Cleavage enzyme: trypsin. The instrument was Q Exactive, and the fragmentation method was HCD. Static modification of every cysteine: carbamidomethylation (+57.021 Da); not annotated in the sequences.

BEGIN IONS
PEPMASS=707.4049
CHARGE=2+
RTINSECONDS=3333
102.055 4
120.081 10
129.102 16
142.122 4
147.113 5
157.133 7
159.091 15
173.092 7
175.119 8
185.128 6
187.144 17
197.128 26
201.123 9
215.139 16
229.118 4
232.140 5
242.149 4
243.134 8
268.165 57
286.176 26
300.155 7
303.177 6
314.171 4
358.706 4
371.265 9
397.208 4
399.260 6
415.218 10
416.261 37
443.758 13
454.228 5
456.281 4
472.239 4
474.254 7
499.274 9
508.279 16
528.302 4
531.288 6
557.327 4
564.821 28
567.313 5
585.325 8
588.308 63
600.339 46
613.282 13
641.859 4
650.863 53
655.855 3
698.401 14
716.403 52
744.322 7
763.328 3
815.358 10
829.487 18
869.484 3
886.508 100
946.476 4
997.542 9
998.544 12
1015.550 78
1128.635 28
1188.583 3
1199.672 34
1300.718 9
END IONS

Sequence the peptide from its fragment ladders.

The precursor sits at m/z 707.4049 with charge 2+, so the neutral mass is 1412.795 Da.

y ladder, starting at 19.018 for water plus a proton, read from the C-terminus:
y1 175.119: +156.101 = R
y2 232.140: +57.021 = G
y3 303.177: +71.037 = A
y4 416.261: +113.084 = L/I
y5 531.288: +115.027 = D
y6 588.308: +57.020 = G
y7 716.403: +128.095 = K
y8 829.487: +113.084 = L/I
y9 886.508: +57.021 = G
y10 1015.550: +129.042 = E
y11 1128.635: +113.085 = L/I
y12 1199.672: +71.037 = A
y13 1300.718: +101.046 = T
Intact peptide (MH+) less the final y ion: 113.08 = L/I

b ladder, read from the N-terminal end, beginning with a proton (1.007):
b2 215.139: +214.132 = a gap that may be L/I + T (this step gives no order)
b3 286.176: +71.037 = A
b4 399.260: +113.084 = L/I
b5 528.302: +129.042 = E
b6 585.325: +57.023 = G
b7 698.401: +113.076 = L/I
b? 998.544: +300.143 = a stretch of undetermined residues

Matched peptide: ITALEGLKGDLAGR. Calculated mass: 1412.799 Da. The ladders do not distinguish L from I.

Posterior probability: 0.99
Fragment ions: y9 = 886.508, y10 = 1015.550, y6 = 588.308, b3-H2O = 268.165, y13(2+) = 650.863, y7 = 716.403, y12(2+) = 600.339, y4 = 416.261, y12 = 1199.672, y11 = 1128.635, y11(2+) = 564.821, b2-H2O = 197.128, b3 = 286.176, y8 = 829.487, a2 = 187.144, y10(2+) = 508.279, b2 = 215.139, b7 = 698.401, y9(2+) = 443.758, b10 = 998.544, int(TALE) = 415.218, y13 = 1300.718, y10-H2O(2+) = 499.274, int(DL-CO) = 201.123, a4 = 371.265, y10-H2O = 997.542, y1 = 175.119, int(LE) = 243.134, b6 = 585.325, int(AL-CO) = 157.133, int(TA) = 173.092, int(LEG) = 300.155, int(AL) = 185.128, y3 = 303.177, y5 = 531.288, b4 = 399.260, b6-H2O = 567.313, y2 = 232.140, int(DL) = 229.118, int(LAG) = 242.149, y13-H2O(2+) = 641.859, y7(2+) = 358.706, immonium E = 102.055, b5 = 528.302, a6 = 557.327, int(ALE) = 314.171, y9-NH3 = 869.484